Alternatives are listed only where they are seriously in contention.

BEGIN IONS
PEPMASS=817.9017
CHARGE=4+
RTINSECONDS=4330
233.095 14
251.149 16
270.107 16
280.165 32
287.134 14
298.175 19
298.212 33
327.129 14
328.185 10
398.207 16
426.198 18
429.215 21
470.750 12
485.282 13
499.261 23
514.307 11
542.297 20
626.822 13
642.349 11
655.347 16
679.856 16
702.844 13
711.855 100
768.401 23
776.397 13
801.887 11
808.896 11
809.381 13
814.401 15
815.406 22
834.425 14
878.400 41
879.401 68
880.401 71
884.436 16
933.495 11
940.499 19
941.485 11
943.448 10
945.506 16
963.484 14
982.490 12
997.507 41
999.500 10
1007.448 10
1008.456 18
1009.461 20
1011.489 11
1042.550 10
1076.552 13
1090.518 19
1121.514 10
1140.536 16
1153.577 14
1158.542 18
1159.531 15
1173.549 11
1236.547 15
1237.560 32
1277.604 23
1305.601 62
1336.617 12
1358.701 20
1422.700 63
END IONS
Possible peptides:
#1 SQAEDVRVEGSFPVTMLPGDGVGPELM[Oxidation]HAVK, good, 90%
Mods: oxidation on M27 | Molecular formula: C141H226N38O47S2 | Calculated monoisotopic mass: 3267.5904 Da | Error: -3.9 ppm | Bonds covered: 9 of 30 | From protein: Isocitrate dehydrogenase [NAD] subunit beta, mitochondrial (IDH3B, O43837) | Residues: 38-68 | Organism: Homo sapiens | Observed mass: 3267.578 Da
Ion assignments: 270.107 b3-NH3; 280.165 internal PVT-H2O; 287.134 b3; 298.175 internal PVT; 327.129 internal PGDG; 426.198 internal PGDGV; 429.215 internal PVTM; 470.750 y8++; 499.261 y9++; 542.297 internal PVTML; 655.347 y19+++; 679.856 y14-CH4SO++; 702.844 y14-H2O++; 711.855 y14++; 768.401 y15++; 801.887 b15++; 884.436 y17++; 940.499 y8; 963.484 b18-H2O++; 982.490 y19++; 997.507 y9; 1140.536 b11-H2O; 1158.542 b11; 1277.604 a12; 1305.601 b12; 1358.701 y14-CH4SO; 1422.700 y14

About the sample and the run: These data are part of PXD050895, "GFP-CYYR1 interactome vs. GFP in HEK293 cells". Sample species: Homo sapiens. Sample details: strain: HEK293; material: cell lysate; extract: GFP-Trap affinity pull-down. Proteins were cut into peptides with trypsin. The mass spectrometer used was Q Exactive HF-X, with HCD as the fragmentation method.